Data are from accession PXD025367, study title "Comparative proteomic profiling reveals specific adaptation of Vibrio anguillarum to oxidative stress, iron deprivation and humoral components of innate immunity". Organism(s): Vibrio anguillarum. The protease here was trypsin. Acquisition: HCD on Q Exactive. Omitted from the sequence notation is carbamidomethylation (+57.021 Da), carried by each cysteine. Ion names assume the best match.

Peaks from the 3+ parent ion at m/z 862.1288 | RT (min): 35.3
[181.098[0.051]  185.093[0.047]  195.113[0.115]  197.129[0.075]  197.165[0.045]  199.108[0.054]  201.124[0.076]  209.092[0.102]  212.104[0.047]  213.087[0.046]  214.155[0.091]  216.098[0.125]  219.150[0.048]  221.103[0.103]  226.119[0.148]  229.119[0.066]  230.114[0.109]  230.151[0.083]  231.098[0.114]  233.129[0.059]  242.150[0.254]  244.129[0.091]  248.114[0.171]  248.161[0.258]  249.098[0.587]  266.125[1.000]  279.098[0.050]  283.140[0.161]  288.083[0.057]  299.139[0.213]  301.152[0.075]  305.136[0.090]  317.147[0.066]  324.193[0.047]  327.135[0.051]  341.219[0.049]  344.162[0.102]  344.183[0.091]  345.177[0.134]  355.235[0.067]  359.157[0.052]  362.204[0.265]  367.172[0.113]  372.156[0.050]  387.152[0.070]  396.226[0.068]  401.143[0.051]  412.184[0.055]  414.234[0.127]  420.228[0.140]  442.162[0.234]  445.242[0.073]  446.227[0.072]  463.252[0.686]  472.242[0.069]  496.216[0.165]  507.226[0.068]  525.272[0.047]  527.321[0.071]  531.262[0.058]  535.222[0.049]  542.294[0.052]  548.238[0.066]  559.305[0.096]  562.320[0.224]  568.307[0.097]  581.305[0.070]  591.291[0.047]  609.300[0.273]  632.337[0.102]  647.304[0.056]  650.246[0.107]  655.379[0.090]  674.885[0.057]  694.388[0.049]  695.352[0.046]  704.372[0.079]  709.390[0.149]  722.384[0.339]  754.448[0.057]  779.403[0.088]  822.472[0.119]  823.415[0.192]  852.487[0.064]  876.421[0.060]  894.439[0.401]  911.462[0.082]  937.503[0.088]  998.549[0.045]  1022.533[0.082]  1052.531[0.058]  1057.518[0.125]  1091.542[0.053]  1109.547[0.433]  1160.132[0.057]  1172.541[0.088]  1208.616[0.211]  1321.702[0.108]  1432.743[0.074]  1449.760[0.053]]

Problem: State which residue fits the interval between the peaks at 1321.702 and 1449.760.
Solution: Subtraction gives 128.058, which matches the residue mass of glutamine (Q) (128.059).

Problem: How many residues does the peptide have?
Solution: 23 residues in total.

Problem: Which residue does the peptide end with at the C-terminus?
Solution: Residue: lysine (K).

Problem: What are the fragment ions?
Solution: y2 +TK at 248.161; y3 +N at 362.204; y4 +T at 463.252; y5 +V at 562.320; y6 +F at 709.390; y7 +L at 822.472; y8 +D at 937.503; y9 +D at 1052.531; y10 +G at 1109.547; y11 +V at 1208.616; y12 +L at 1321.702; y13 +Q at 1449.760; y21++ at 1160.132; b2 +HQ at 266.125; b3 +T at 367.172; b4 +E at 496.216; b5 +L at 609.300; b6 +L at 722.384; b7 +G at 779.403; b8 +D at 894.439; b9 +K at 1022.533; b10++ +I at 568.307; b11++ +Q at 632.337; y2-H2O at 230.151; y3-NH3 at 345.177; y4-H2O at 445.242; y4-NH3 at 446.227; y10-H2O at 1091.542; y13-NH3 at 1432.743; b2-H2O at 248.114; b2-NH3 at 249.098; b5-H2O at 591.291; b6-H2O at 704.372; b8-H2O at 876.421; b10-H2O++ at 559.305; a5 at 581.305; a6 at 694.388; internal VT at 201.124; internal QT-H2O at 212.104; internal TE-H2O at 213.087; internal IQ-CO at 214.155; internal TN at 216.098; internal DL at 229.119; internal QT at 230.114; internal TE at 231.098; internal IQ at 242.150; internal DK at 244.129; internal GDD at 288.083; internal GDK at 301.152; internal TNT at 317.147; internal QLV at 341.219; internal TEL at 344.183; internal IQL at 355.235; internal QTE at 359.157; internal VGDD at 387.152; internal LGDK at 414.234; internal QTEL at 472.242

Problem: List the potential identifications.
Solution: HQTELLGDKIQLVGDDLFVTNTK
Confidence: 99%

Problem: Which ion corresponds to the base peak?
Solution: That's b2 at m/z 266.125, in other words the first 2 residues (HQ), charge 1+.